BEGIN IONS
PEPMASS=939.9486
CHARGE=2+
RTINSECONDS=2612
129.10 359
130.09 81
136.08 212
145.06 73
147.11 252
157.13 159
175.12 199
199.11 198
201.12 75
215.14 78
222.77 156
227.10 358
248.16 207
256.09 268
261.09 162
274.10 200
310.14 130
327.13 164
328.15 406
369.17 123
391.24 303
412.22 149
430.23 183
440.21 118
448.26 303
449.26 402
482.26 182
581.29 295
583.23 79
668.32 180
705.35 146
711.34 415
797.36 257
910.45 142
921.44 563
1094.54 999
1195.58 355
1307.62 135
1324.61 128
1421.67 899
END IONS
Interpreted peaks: 129.10 y1-H2O; 130.09 y1-NH3; 136.08 imm. Y; 147.11 y1; 157.13 a2; 199.11 TP internal; 201.12 TV internal; 227.10 PE internal; 248.16 y2; 256.09 N(+0.98)GT-H2O internal; 274.10 N(+0.98)GT internal; 310.14 TPE-H2O internal; 328.15 TPE internal; 440.21 b5-H2O; 482.26 y4; 668.32 y6; 711.34 y13(2+); 797.36 y7; 1094.54 y10; 1195.58 y11; 1324.61 y12; 1421.67 y13
First choice: LAN(+0.98)GTPETPTVEADAYTK
Assignment confidence: 0.95
Next best: none
PTMs: deamidation on N3
Formula: C81H127N19O32
Precursor mass error: -3.6 ppm
Intensity explained: 64%
Backbone bonds with an ion: 9 of 17
Protein's organism: Mus musculus
Neutral mass: 1877.883 Da

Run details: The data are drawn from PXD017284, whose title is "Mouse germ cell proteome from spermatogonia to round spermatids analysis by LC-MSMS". Species: Mus musculus. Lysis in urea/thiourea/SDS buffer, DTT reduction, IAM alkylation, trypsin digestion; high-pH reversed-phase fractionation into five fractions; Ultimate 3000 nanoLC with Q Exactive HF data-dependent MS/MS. Recorded for this sample: material: male germ cells; time: round spermatids; fraction: fraction 1. The peptides come from proteins digested with trypsin. For these measurements the instrument was Q Exactive HF and fragmentation was done by HCD.